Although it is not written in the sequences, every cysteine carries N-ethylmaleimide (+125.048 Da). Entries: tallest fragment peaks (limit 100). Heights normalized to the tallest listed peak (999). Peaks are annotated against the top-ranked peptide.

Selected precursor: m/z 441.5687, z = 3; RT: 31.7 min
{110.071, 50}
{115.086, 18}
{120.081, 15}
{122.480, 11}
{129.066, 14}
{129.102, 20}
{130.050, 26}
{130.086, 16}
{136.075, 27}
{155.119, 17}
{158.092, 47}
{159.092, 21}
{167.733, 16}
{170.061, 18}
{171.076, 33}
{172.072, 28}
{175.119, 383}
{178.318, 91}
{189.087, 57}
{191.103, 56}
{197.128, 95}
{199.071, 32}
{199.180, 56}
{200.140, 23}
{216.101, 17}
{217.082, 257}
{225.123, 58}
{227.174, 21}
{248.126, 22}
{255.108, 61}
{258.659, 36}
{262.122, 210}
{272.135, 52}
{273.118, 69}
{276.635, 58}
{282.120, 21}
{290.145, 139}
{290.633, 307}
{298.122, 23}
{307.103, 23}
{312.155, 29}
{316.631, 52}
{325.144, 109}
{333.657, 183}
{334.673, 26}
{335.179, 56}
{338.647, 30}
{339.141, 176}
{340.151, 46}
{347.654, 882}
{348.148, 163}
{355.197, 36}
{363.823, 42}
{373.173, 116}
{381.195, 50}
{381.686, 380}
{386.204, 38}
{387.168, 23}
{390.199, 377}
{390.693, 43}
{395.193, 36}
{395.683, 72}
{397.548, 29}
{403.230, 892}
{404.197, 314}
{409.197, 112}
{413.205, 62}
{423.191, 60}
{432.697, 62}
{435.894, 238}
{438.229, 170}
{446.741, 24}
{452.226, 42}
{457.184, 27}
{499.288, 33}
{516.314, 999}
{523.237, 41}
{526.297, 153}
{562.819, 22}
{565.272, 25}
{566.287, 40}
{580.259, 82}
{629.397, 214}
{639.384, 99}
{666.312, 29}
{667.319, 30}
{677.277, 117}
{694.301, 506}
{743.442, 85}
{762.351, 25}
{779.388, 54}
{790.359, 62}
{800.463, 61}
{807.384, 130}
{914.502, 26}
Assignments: y1 = 175.119, y2 = 290.145, y3 = 403.230, y4 = 516.314, y4 2+ = 258.659, y5 = 629.397, y6 = 743.442, y7 = 800.463, y8 = 914.502, b2 = 272.135, b3 = 409.197, b4 = 523.237, b4 2+ = 262.122, b5 = 580.259, b5 2+ = 290.633, b6 = 694.301, b6 2+ = 347.654, b7 = 807.384, b7 2+ = 404.197, y1-NH3 = 158.092, y2-NH3 = 273.118, y3-NH3 = 386.204, y4-NH3 = 499.288, b2-NH3 = 255.108, b5-NH3 2+ = 282.120, b6-NH3 = 677.277, b6-H2O 2+ = 338.647, b6-NH3 2+ = 339.141, b7-NH3 = 790.359, b7-H2O 2+ = 395.193, b7-NH3 2+ = 395.683, b8-NH3 2+ = 452.226, a7 = 779.388, precursor-NH3 3+ = 435.894, internal NG = 172.072, internal IL-CO = 199.180, internal IL = 227.174, imm H = 110.071
Possible peptides:
1. DRHNGNILLDR	0.99
PTMs: none
Theoretical neutral mass: 1321.6851 Da
Precursor error: -0.6 ppm
Share of listed intensity explained: 65%
Residues the ladder does not order: D1-R2

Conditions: The study covers Yarrowia lipolytica and Rhodotorula toruloides. The proteins underwent trypsin digestion. Fragmentation type: HCD.